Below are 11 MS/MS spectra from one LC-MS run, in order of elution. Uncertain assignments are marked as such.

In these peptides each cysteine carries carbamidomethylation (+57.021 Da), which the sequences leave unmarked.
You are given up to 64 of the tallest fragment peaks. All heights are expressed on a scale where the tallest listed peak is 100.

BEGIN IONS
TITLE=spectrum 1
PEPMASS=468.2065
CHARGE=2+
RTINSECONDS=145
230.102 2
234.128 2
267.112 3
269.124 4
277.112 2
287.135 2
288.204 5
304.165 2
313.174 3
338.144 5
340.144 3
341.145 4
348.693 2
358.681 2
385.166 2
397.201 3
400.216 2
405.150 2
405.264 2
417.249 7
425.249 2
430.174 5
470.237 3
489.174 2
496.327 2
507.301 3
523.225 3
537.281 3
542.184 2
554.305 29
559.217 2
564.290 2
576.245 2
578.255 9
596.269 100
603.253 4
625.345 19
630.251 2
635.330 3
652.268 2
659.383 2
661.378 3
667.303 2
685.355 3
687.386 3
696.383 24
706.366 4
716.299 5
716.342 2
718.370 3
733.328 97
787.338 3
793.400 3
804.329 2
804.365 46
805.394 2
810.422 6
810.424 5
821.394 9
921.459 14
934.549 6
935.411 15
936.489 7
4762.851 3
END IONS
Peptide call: MAHEYER (prob. 70%)
Precursor neutral mass: 934.398 Da
Peak assignments:
ion	m/z
y2	304.17
y4	596.27
y5	733.33
y6	804.37
b3	340.14
y2-NH3	287.14
y4-H2O	578.26
y5-NH3	716.30
y6-NH3	787.34
p	935.41
int HE	267.11
int AHE	338.14
int HEY	430.17
int HEYE	559.22

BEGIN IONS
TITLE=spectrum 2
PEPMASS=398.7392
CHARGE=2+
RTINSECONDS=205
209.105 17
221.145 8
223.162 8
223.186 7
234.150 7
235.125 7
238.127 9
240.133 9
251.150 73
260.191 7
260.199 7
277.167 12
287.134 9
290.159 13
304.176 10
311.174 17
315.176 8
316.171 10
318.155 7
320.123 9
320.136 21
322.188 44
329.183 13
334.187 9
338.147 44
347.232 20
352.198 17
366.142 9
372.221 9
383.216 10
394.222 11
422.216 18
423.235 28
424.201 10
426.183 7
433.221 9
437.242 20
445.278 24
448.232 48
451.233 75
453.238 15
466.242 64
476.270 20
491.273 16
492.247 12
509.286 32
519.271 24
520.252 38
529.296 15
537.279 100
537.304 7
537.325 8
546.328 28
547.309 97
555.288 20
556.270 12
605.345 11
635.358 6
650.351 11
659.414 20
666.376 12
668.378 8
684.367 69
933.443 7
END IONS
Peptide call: HLTNALK (prob. 90%)
Share of listed intensity explained: 40% | Bond coverage: 5 of 6 | Precursor neutral mass: 795.464 Da
Peak assignments:
ion	m/z
y2	260.20
y4	445.28
y5	546.33
y6	659.41
b2	251.15
b3	352.20
b4	466.24
b5	537.28
y5-NH3	529.30
b3-H2O	334.19
b4-H2O	448.23
b5-H2O	519.27
b5-NH3	520.25
a5	509.29
int TNA	287.13
int LTN-H2O	311.17
int LTN	329.18

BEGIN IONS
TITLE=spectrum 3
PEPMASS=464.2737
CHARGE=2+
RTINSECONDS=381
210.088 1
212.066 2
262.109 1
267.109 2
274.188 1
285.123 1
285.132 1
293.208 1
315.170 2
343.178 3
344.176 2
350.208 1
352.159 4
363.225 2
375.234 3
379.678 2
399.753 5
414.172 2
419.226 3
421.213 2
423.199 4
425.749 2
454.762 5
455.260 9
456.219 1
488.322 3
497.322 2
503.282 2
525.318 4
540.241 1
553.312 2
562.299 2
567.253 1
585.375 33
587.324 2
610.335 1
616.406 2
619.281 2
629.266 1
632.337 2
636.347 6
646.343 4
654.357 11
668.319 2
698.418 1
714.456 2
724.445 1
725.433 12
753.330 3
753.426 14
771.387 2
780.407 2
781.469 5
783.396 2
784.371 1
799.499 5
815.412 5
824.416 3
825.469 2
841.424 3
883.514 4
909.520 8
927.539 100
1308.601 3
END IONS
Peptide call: EGRPITVR (prob. 90%)
Share of listed intensity explained: 67% | Bond coverage: 6 of 7 | Precursor neutral mass: 926.533 Da
Peak assignments:
ion	m/z
y2	274.19
y3	375.23
y4	488.32
y5	585.38
y7^2+	399.75
b3	343.18
b5	553.31
b6	654.36
b7	753.43
y6-NH3	724.45
y7-NH3	781.47
b4-NH3	423.20
b6-H2O	636.35
a5	525.32
a7	725.43
p-H2O^2+	455.26
p	927.54

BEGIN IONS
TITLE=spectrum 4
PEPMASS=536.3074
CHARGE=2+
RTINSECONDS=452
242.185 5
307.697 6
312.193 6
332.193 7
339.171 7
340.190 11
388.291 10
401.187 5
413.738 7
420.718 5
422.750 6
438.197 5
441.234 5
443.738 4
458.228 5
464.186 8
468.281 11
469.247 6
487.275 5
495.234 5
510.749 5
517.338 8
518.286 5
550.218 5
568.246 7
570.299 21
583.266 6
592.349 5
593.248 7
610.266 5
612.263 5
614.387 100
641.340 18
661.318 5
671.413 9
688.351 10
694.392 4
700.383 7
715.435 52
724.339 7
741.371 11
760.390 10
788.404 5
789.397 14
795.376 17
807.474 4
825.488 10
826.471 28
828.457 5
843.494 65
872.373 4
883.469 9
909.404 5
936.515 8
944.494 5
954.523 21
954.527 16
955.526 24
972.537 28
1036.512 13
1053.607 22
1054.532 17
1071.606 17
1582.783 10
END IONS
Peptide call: VEQTPEIKK (prob. 98%)
Share of listed intensity explained: 48% | Bond coverage: 6 of 8 | Precursor neutral mass: 1070.600 Da
Peak assignments:
ion	m/z
y3	388.29
y4	517.34
y5	614.39
y5^2+	307.70
y6	715.44
y7	843.49
y8	972.54
b4	458.23
y7-H2O	825.49
y7-NH3	826.47
y7-NH3^2+	413.74
y8-H2O	954.53
p	1071.61
int IK	242.19
int PEI	340.19
int TPEI	441.23
int PEIK	468.28

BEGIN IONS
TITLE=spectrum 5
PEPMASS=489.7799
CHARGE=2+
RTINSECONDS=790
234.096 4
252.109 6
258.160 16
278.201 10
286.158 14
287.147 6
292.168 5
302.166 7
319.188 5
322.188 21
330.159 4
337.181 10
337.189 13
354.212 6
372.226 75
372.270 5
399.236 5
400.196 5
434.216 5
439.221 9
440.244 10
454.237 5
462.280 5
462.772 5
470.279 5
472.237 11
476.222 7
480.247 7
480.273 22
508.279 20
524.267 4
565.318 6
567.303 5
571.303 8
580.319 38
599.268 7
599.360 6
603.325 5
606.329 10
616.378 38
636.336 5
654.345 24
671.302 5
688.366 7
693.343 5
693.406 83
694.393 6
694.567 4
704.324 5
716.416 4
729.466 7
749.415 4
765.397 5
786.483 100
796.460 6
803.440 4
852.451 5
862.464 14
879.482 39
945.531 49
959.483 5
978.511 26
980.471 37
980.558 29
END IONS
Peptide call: VWLAHPQK (prob. 70%)
Precursor neutral mass: 977.545 Da
Peak assignments:
ion	m/z
y3	372.23
y5	580.32
y6	693.41
y7	879.48
y7^2+	440.24
b2	286.16
b3	399.24
b4	470.28
y3-H2O	354.21
y7-NH3	862.46
a2	258.16
int LAH	322.19
int AHPQ	434.22

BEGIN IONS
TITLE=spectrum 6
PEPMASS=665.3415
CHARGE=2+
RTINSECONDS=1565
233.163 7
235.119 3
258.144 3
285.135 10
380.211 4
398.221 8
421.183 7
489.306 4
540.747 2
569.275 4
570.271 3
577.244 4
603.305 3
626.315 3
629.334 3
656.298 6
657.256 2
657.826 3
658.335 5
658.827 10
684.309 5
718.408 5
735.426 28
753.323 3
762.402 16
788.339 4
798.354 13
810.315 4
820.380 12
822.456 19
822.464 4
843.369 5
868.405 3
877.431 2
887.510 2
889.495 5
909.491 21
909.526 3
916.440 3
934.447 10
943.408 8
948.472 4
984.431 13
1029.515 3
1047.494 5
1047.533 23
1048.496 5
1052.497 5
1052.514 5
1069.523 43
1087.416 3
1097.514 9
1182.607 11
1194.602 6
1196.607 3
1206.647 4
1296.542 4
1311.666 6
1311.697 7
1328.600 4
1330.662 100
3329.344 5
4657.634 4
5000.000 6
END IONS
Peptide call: FLCSSPNHVIR (prob. 98%)
Share of listed intensity explained: 30% | Bond coverage: 6 of 10 | Precursor neutral mass: 1328.668 Da
Peak assignments:
ion	m/z
y6	735.43
y7	822.46
y8	909.49
y9	1069.52
y10	1182.61
b3	421.18
b8	943.41
y6-NH3	718.41
y9-NH3	1052.50
b5-H2O	577.24
b7-H2O	788.34
b10-H2O^2+	569.28
a2	233.16

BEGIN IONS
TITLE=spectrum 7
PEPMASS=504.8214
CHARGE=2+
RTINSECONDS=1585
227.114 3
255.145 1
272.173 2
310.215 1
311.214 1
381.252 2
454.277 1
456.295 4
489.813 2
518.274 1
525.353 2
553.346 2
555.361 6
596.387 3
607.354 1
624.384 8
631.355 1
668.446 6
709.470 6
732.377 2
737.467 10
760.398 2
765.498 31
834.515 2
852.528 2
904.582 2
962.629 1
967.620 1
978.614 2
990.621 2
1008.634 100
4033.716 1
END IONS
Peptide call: RVTPAVIPR (prob. 70%); alternatively RVTPVAIPR (prob. 20%)
Two adjacent residues could be the other way round.
Precursor neutral mass: 1007.628 Da
Peak assignments (first sequence):
ion	m/z
y2	272.17
y5	555.36
y8	852.53
b4	454.28
b6	624.38
b7	737.47
b8	834.52
y2-NH3	255.15
b6-NH3	607.35
a6	596.39
a7	709.47
p	1008.63

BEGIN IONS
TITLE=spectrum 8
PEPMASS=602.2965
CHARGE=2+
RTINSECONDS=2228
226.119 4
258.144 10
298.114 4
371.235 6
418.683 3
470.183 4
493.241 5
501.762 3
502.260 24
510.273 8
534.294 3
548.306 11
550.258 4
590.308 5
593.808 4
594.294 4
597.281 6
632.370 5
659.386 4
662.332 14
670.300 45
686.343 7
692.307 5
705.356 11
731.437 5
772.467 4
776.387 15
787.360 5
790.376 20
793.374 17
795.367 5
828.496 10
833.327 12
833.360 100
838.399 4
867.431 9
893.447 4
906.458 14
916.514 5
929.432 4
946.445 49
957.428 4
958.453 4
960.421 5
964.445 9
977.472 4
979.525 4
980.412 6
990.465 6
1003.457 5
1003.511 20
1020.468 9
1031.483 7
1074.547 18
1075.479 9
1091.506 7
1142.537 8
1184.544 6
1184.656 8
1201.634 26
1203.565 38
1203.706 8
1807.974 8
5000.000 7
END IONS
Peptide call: SGIIYCYATR (prob. 85%)
Share of listed intensity explained: 33% | Bond coverage: 4 of 9 | Protein match: Ribosomal eL28/Mak16 domain-containing protein (EDS130_LOCUS28886, A0A815BBK5) | Protein positions: 354-363 | Precursor neutral mass: 1202.578 Da
Peak assignments:
ion	m/z
y4	510.27
y5	670.30
y6	833.36
y7	946.45
b3	258.14
b4	371.24
b5	534.29
y4-NH3	493.24
y7-NH3	929.43
y9-NH3^2+	550.26

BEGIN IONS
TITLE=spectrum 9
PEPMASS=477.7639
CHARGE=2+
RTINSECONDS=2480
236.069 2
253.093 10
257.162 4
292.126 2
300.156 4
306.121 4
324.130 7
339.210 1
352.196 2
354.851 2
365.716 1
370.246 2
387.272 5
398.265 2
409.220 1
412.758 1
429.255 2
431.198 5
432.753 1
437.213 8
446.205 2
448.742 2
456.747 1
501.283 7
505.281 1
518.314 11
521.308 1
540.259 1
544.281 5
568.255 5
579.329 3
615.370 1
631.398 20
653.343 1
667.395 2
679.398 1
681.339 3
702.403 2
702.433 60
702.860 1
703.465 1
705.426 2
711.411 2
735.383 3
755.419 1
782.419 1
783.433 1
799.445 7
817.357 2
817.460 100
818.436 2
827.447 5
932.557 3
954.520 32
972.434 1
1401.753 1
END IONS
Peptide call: AHDIMIVR (prob. 50%); alternatively HADIMIVR (prob. 20%)
Two adjacent residues could be the other way round.
Precursor neutral mass: 953.513 Da
Peak assignments (first sequence):
ion	m/z
y3	387.27
y4	518.31
y5	631.40
b3	324.13
b4	437.21
b5	568.26
b6	681.34
y2-NH3	257.16
y3-NH3	370.25
y4-NH3	501.28
b3-H2O	306.12
a4	409.22
a5	540.26
a6	653.34
p	954.52

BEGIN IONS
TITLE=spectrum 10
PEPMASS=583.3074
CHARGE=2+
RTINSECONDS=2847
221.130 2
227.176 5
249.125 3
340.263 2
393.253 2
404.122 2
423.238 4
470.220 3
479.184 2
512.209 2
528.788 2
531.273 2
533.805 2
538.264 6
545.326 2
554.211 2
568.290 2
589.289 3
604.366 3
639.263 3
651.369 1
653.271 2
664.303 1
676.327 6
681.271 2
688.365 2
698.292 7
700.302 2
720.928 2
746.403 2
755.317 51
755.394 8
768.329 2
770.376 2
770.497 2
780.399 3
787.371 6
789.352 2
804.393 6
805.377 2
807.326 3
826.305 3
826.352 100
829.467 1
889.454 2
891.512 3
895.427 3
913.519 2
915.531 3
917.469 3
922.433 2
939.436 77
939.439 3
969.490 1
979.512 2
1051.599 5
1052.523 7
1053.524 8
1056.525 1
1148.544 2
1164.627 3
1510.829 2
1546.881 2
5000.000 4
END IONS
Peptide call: LIIADMGNYR (prob. 80%)
Precursor neutral mass: 1164.600 Da
Peak assignments:
ion	m/z
y6	755.32
y7	826.35
y8	939.44
y8^2+	470.22
y9	1052.52
b2	227.18
b3	340.26
y9 iso1	1053.52

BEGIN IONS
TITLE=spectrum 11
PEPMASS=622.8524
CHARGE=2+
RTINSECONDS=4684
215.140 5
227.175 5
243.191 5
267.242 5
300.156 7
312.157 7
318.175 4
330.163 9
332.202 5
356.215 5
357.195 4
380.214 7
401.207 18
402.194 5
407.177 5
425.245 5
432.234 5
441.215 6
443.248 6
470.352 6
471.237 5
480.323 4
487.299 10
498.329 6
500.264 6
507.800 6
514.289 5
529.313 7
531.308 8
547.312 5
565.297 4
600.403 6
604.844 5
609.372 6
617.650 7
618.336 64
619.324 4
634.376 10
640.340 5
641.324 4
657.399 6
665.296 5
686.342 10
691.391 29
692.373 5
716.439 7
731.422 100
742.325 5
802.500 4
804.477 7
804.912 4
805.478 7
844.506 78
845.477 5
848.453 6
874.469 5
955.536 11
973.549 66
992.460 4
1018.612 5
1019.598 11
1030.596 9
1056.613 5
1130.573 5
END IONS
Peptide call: TGIEILSWGIR (prob. 90%)
Share of listed intensity explained: 52% | Bond coverage: 5 of 10 | Precursor neutral mass: 1243.690 Da
Peak assignments:
ion	m/z
y4	531.31
y5	618.34
y6	731.42
y7	844.51
y8	973.55
b4	401.21
b5	514.29
y8-H2O	955.54
int IL	227.18
int GIE	300.16
int WGI	357.20

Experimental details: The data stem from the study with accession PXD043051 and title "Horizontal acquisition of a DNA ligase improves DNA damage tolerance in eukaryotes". The specimen is from Adineta vaga. The sample: material: whole animal soluble protein extract. Digestion protease: trypsin. Instrument = timsTOF Pro.